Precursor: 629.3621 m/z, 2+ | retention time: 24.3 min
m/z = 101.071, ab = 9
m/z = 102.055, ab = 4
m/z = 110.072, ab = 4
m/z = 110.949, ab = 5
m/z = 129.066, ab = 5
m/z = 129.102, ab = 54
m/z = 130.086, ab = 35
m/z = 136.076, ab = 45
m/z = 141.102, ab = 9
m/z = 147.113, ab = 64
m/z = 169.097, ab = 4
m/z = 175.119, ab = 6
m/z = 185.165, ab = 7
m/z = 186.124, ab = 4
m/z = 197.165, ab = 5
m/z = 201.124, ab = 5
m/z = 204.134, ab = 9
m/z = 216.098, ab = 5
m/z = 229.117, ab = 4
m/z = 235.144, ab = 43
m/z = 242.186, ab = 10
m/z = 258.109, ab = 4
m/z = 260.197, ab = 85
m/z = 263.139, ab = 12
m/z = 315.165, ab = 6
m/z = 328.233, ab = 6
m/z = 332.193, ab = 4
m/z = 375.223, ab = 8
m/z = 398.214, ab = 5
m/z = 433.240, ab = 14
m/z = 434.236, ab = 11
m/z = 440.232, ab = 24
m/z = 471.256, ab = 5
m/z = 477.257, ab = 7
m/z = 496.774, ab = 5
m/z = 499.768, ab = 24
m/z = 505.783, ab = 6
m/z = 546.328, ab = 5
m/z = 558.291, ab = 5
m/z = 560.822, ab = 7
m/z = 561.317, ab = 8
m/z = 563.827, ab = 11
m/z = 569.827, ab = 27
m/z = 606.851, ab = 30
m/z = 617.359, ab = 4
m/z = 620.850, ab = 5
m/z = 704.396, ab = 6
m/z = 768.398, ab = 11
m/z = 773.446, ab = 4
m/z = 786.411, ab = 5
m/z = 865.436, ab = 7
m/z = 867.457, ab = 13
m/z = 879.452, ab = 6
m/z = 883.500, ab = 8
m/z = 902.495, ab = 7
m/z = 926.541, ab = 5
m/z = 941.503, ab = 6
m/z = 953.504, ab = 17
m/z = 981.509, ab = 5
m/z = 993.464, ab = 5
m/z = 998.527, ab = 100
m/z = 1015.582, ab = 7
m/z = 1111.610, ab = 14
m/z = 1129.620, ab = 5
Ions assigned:
ion	m/z
y1+	147.113
y2+	260.197
y3+	375.223
y5+	617.359
y6+	773.446
y7+	902.495
y8+	1015.582
b7+	883.500
b8+	998.527
b8++	499.768
b9+	1111.610
y1-H2O+	129.102
y1-NH3+	130.086
y2-H2O+	242.186
b7-H2O++	433.240
a1+	102.055
prec-NH3++	620.850
int. DL-CO	201.124
int. DL	229.117
Candidates:
#1 ELIERLEDLK (90%)
Modifications: none; Chemical formula: C55H96N14O19; Theoretical neutral mass: 1256.6976 Da; Precursor error: +9.6 ppm; Matched intensity: 51%; Bond coverage: 7 of 9; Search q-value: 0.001; Source protein: Calcium uniporter protein, mitochondrial (MCU, Q8NE86); Residues: 202-211; Observed mass: 1256.710 Da

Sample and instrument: The study covers Homo sapiens and Mus musculus. Sample details: strain: 4T1 (breast cancer cell line); material: exosomes from cell culture supernatant; extract: sequential ultracentrifugation, tryptic digest. Digestion protease: trypsin. MS/MS fragmentation: HCD.